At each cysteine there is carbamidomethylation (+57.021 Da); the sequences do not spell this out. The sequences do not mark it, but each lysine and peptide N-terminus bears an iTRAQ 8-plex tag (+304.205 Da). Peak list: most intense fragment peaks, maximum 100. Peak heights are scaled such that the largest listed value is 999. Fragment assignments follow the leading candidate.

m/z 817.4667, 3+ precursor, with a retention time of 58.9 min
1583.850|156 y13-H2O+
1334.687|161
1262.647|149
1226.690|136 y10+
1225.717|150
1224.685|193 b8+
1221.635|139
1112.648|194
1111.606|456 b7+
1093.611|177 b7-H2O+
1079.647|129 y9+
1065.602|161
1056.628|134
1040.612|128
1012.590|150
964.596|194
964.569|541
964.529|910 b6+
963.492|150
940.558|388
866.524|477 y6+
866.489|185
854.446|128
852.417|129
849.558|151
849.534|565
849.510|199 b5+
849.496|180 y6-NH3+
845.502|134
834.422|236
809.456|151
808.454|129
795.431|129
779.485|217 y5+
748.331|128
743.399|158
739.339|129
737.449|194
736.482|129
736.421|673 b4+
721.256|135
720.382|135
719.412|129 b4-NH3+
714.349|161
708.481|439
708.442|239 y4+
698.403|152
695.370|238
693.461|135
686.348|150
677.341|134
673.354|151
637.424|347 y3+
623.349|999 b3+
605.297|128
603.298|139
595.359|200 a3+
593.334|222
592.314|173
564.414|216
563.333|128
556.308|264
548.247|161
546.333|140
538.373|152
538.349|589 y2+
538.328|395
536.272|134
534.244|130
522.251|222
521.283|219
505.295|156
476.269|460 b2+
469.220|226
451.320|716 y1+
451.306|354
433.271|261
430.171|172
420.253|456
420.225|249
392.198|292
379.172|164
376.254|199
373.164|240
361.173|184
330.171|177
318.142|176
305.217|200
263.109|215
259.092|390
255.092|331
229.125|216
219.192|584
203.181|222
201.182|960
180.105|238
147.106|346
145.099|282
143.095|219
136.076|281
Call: GNFLIDFLM(+15.99)GGVSAAVSK
Confidence in the match: 99%
Molecular formula: C97[13C]14H180N26[15N]2O31S
Calculated monoisotopic mass: 2449.3500 Da
Explained intensity: 30%
Backbone bonds with an ion: 14 of 17
Residues whose order the peaks leave open: G1-N2, G10-V12

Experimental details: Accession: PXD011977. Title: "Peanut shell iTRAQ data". Sample source (organism): Arachis hypogaea. Conditions of this sample: run type: fraction series; material: shell; extract: high-pH reversed-phase peptide fraction; itraq channels: mixed treatment conditions. The peptides result from digestion with trypsin. MS/MS acquired on TripleTOF 5600.